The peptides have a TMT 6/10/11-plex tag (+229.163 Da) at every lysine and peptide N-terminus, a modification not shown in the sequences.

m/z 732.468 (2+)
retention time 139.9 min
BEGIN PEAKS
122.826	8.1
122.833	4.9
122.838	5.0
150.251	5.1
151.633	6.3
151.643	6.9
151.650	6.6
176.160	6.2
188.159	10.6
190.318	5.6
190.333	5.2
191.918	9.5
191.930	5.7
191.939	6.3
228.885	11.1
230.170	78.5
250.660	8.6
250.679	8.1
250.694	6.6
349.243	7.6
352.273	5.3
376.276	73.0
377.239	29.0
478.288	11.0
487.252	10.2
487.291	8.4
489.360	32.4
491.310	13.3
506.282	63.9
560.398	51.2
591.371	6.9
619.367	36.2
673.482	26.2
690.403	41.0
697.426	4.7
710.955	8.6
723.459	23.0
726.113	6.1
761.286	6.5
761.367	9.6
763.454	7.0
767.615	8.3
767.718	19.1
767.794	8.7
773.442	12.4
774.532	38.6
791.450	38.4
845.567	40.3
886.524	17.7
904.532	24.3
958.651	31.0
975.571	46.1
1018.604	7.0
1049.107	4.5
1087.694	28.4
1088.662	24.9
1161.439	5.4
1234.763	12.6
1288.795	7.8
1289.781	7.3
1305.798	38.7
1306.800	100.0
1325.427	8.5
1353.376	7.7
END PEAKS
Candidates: {"FELATLAIK": "99%"}
PTMs: only the fixed ones; Monoisotopic mass: 1462.9165 Da; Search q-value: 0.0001
Peak labels: {"230.170": "cleaved tag", "376.276": "y1", "506.282": "b2", "560.398": "y3", "975.571": "b7", "690.403": "b4", "845.567": "y6", "774.532": "y5", "791.450": "b5", "619.367": "b3", "489.360": "y2", "958.651": "y7", "377.239": "b1", "1087.694": "y8", "673.482": "y4", "1088.662": "b8", "904.532": "b6", "723.459": "prec-H2O²⁺", "886.524": "b6-H2O", "773.442": "b5-H2O", "478.288": "a2", "349.243": "a1", "763.454": "a5", "591.371": "a3"}

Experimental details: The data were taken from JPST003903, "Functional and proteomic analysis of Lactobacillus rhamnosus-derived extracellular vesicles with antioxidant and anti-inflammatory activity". Biological source: Lacticaseibacillus rhamnosus. Sample details: strain: BS-Pro-8 (KCTC 15876BP); material: bacterial vesicles (extracellular vesicles and cell-derived vesicles, pooled); method: TMT 6-plex, nano-LC C18, Orbitrap Exploris 480; tmt channels: extracellular vesicles and cell-derived vesicles. The protease used was trypsin. The fragmentation method was HCD.